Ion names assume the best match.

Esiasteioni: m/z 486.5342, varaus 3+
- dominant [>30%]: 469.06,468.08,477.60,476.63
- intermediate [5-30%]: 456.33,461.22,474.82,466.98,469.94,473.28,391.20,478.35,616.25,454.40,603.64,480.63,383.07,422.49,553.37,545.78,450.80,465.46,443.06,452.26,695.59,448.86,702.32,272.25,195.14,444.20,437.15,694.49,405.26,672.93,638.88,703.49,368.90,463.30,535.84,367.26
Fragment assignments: 694.49 is y6+, 272.25 is b2+ +DR, 383.07 is b6++, 456.33 is b7++ +M(+15.99), 480.63 is prec-H2O+++
Candidates: {"DRTM(+15.99)DEM(+15.99)EAEAK": "90%"}
Calculated mass: 1456.5810 Da

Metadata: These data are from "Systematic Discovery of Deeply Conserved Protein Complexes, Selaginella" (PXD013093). The sample material stems from Selaginella moellendorffii. Sample conditions: run type: fraction series; material: green tissue; extract: native protein extract, size exclusion chromatography; fraction: SEC fraction 26. Proteins were digested with trypsin. Instrument = Orbitrap Fusion Lumos. Fragment masses are of low resolution, good to about 0.5 m/z.